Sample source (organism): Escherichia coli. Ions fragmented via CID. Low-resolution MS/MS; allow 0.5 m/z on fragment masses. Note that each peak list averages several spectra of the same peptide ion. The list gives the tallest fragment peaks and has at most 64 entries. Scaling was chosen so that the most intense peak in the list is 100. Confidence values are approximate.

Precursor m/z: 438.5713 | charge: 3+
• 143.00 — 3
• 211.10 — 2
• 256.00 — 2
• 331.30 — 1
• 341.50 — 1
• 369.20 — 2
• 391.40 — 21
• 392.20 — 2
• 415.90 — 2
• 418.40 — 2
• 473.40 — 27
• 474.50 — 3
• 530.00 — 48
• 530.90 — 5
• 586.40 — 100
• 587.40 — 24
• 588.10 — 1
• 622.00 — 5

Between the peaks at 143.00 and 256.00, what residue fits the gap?
A residue mass of 113.08, that of leucine or isoleucine (L/I), matches the observed gap of 113.00.

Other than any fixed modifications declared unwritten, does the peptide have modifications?
No, there is none to report.

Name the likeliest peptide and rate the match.
1) AALIDCLAPDRR, confident

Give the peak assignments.
y10^2: 586.40
y9^2: 530.00
y8^2: 473.40
y10^3: 391.40
y11^2: 622.00
b2: 143.00
b3: 256.00

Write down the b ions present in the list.
b2 and b3.